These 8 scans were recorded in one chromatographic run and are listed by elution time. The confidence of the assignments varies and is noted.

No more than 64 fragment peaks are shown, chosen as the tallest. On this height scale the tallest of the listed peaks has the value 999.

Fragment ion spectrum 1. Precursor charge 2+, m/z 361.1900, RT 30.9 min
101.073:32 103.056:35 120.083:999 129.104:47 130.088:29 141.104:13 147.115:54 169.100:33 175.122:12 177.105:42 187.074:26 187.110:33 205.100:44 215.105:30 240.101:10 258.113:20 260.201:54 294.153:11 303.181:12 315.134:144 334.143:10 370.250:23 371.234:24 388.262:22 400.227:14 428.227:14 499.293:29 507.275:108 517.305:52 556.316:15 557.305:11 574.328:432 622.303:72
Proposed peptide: VDFGAGR
Certainty: 0.45
Peak annotations: 175.122 (y(1)), 303.181 (y(3)), 507.275 (y(5)), 622.303 (y(6)), 215.105 (b(2)), 187.110 (a(2)), 177.105 (internal FG-CO), 205.100 (internal FG), 120.083 (imm. F)

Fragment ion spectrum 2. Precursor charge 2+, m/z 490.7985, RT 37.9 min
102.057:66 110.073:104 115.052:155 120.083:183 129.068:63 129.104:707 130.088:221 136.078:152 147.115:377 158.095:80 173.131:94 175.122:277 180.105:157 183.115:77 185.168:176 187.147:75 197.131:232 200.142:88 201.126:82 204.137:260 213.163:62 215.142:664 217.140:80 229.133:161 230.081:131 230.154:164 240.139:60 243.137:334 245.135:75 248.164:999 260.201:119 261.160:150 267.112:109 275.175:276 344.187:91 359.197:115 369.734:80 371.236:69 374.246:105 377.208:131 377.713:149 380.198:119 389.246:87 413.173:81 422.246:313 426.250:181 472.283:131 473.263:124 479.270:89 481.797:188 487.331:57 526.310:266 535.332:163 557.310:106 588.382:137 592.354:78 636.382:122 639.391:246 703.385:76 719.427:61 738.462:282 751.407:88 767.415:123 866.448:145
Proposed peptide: EIVLHELK
Certainty: 0.85
Peak annotations: 147.115 (y(1)), 260.201 (y(2)), 389.246 (y(3)), 526.310 (y(4)), 639.391 (y(5)), 738.462 (y(6)), 369.734 (y(6)²⁺), 243.137 (b(2)), 592.354 (b(5)), 129.104 (y(1)-H2O), 130.088 (y(1)-NH3), 371.236 (y(3)-H2O), 703.385 (b(6)-H2O), 102.057 (a(1)), 215.142 (a(2)), 481.797 (parent-H2O²⁺), 380.198 (internal LHE), 479.270 (internal VLHE), 110.073 (imm. H)

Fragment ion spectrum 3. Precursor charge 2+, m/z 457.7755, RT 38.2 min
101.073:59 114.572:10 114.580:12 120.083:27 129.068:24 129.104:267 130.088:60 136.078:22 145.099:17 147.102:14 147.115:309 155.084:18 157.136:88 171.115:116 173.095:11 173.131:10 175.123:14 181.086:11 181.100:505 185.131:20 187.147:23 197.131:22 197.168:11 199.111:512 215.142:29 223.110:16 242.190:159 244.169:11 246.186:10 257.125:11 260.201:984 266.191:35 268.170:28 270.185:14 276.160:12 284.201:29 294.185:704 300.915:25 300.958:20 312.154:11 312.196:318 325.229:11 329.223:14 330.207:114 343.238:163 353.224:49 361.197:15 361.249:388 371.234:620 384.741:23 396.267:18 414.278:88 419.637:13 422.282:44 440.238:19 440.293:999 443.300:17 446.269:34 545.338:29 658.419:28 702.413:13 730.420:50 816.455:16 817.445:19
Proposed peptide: GAQLVGLEK
Certainty: 0.80
Peak annotations: 147.115 (y(1)), 276.160 (y(2)), 446.269 (y(4)), 545.338 (y(5)), 658.419 (y(6)), 129.068 (b(2)), 129.104 (y(1)-H2O), 130.088 (y(1)-NH3), 371.234 (y(3)-H2O), 384.741 (y(7)-H2O²⁺), 101.073 (a(2))

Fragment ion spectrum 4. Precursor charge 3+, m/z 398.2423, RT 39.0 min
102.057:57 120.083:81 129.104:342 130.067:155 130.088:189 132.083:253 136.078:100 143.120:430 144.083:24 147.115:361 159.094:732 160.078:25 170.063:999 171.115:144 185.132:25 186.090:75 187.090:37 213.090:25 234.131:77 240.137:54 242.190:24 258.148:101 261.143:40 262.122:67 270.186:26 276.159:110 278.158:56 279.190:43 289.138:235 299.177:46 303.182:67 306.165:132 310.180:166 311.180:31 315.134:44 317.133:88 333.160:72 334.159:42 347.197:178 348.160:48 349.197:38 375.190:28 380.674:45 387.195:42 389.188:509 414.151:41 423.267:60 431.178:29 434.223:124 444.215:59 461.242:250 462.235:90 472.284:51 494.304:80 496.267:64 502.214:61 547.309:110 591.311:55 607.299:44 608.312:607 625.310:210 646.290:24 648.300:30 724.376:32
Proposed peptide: LKETLNALYK
Certainty: 0.90
Peak annotations: 147.115 (y(1)), 310.180 (y(2)), 423.267 (y(3)), 494.304 (y(4)), 242.190 (b(2)), 472.284 (b(4)), 129.104 (y(1)-H2O), 130.088 (y(1)-NH3), 102.057 (imm. E), 136.078 (imm. Y)
Probable second peptide in the scan: AVEFAMK/2 at m/z 398.22, with 171.115 (b(2)), 278.158 (y(2)), 349.197 (y(3)), 496.267 (y(4)), 625.310 (y(5)), 724.376 (y(6))

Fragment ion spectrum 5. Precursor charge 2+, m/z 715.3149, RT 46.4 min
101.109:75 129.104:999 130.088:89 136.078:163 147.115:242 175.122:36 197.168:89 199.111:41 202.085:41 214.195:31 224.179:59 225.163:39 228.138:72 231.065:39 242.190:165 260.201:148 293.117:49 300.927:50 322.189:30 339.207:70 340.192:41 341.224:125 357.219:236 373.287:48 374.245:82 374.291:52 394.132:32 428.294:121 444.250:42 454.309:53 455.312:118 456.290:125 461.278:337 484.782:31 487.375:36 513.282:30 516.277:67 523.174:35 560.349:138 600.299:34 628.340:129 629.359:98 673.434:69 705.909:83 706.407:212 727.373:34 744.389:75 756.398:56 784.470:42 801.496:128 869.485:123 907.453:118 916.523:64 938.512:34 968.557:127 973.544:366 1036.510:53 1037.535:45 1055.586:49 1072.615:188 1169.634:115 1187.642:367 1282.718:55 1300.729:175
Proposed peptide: no peptide assigned

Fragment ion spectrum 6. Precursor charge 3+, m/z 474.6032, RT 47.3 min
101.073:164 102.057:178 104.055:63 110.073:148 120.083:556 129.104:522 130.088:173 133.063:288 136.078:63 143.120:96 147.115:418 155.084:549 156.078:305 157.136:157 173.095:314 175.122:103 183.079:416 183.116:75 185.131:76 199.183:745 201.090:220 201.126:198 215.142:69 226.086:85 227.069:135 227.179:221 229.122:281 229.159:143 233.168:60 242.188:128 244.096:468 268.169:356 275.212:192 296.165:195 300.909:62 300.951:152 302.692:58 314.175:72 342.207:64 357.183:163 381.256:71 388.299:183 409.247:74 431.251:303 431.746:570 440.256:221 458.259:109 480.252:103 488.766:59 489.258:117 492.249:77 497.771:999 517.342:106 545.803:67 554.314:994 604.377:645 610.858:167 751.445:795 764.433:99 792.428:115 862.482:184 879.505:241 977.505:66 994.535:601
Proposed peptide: no reliable match

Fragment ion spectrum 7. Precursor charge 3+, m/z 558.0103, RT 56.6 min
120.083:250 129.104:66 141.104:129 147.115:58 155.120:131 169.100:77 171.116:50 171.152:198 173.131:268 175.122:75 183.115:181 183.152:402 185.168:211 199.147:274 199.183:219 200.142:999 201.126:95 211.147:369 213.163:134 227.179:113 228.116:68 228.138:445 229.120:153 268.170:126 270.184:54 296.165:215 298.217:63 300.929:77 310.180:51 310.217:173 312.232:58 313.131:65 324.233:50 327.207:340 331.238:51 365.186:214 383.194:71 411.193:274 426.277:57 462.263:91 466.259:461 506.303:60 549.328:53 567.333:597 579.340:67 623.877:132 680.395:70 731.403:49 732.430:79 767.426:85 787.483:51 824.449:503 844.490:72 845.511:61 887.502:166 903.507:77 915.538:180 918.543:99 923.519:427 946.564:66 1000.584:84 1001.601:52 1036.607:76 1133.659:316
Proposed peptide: not identified

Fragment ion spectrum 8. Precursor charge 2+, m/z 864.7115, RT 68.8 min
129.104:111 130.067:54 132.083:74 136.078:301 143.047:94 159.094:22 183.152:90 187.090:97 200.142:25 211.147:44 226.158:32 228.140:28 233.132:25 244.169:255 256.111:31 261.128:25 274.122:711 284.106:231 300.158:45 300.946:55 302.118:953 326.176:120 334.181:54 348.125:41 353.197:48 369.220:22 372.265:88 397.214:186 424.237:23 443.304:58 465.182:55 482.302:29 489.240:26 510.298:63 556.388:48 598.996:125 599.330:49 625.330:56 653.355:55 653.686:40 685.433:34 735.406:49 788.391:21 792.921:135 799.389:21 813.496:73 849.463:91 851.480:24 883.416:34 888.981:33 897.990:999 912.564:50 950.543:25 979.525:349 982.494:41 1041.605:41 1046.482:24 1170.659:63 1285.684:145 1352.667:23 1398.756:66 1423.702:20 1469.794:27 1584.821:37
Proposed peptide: unidentified

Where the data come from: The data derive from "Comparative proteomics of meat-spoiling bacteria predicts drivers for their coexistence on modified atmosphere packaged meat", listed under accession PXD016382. Conditions of this sample: material: bacterial cells; medium: meat simulation medium; time: exponential growth phase. Digested with trypsin. Spectra from Q Exactive HF-X, fragmentation method HCD.